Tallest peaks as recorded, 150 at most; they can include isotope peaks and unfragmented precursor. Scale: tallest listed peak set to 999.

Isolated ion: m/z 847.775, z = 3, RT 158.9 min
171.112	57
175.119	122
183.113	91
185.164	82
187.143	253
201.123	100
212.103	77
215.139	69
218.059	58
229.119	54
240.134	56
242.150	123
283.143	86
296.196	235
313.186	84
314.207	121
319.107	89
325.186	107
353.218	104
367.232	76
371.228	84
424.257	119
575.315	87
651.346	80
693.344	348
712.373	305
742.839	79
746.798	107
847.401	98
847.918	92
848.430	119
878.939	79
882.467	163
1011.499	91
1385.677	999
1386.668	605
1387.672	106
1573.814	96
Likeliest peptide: LSLVAAVATGC(cam)LPNYEAVHTEGIR
How sure: highly likely, 90%
Share of listed intensity explained: 67%
Precursor neutral mass: 2540.303 Da
Order taken from the database: L1-S2, V4-L12, P13-V18, T20-I23
Matched peaks:
ion	m/z
int(VA)	171.112
y(1)	175.119
b(2)-H2O	183.113
b(2)	201.123
int(PN)	212.103
int(GC(cam))	218.059
int(VAA)	242.150
b(3)-H2O	296.196
int(AAVA)	313.186
b(3)	314.207
int(TGC(cam))	319.107
int(LPN)	325.186
int(SLVA)	371.228
y(5)	575.315
y(12)^2	693.344
y(6)	712.373
y(12)	1385.677
y(12) iso1	1386.668
y(12) iso2	1387.672

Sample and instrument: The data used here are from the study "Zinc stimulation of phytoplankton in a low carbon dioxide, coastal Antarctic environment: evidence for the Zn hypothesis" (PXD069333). Protease used: trypsin. The instrument was Orbitrap Fusion.